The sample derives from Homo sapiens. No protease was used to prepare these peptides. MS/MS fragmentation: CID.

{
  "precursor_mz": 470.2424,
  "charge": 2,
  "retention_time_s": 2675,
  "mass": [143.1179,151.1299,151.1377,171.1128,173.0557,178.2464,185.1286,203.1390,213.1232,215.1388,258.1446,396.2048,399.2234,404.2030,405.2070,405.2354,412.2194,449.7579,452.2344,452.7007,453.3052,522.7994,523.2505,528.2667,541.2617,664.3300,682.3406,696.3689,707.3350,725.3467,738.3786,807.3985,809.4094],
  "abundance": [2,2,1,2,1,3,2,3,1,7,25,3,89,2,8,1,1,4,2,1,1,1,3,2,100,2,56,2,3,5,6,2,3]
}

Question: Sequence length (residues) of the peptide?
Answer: Number of residues: 10.

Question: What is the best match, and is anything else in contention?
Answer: GLSPGEPSPV, 0.99

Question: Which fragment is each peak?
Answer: 541.2617 is b(6); 399.2234 is y(4); 682.3406 is y(7); 258.1446 is b(3); 215.1388 is y(2); 725.3467 is b(8); 523.2505 is b(6)-H2O; 707.3350 is b(8)-H2O; 143.1179 is a(2); 664.3300 is y(7)-H2O; 528.2667 is y(5); 171.1128 is b(2); 412.2194 is b(5)

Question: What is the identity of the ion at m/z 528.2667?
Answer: What appears at m/z 528.2667 is y(5), namely the last 5 residues (EPSPV), charge 1+.

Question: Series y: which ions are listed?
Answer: y2, y4, y5 and y7.